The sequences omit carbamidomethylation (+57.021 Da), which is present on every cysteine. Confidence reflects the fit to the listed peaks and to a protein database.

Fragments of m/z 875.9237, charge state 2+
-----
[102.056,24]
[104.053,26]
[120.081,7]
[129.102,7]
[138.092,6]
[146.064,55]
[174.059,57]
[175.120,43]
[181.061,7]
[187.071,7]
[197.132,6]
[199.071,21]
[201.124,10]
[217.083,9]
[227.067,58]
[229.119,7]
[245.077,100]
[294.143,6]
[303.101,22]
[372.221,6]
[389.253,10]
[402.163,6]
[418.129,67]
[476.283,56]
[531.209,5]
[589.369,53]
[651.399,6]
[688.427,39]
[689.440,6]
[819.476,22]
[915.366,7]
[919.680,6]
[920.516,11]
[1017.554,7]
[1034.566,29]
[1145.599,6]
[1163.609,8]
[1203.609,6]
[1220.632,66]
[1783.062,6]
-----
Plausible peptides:
* (ac)-MEDLGENTMVLSTLR (confidence 99%)
Mods: acetylation on the N-terminus | Calculated monoisotopic mass: 1749.8277 Da | Precursor error: +2.9 ppm | Share of listed intensity explained: 90% | Measured neutral mass: 1749.833 Da
Interpreted peaks: 175.120 -> y1 | 389.253 -> y3 | 476.283 -> y4 | 589.369 -> y5 | 688.427 -> y6 | 819.476 -> y7 | 920.516 -> y8 | 1034.566 -> y9 | 1163.609 -> y10 | 1220.632 -> y11 | 174.059 -> b1 | 303.101 -> b2 | 418.129 -> b3 | 531.209 -> b4 | 372.221 -> y3-17 | 1017.554 -> y9-17 | 1145.599 -> y10-18 | 1203.609 -> y11-17 | 146.064 -> a1 | 187.071 -> int(GE) | 201.124 -> int(LS) | 217.083 -> int(ED-28) | 227.067 -> int(ED-18) | 229.119 -> int(DL) | 245.077 -> int(ED) | 402.163 -> int(GENT) | 102.056 -> Imm-E | 104.053 -> Imm-M

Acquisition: Derived from Homo sapiens. Peptides were generated by digestion with trypsin. Fragmentation was done with HCD.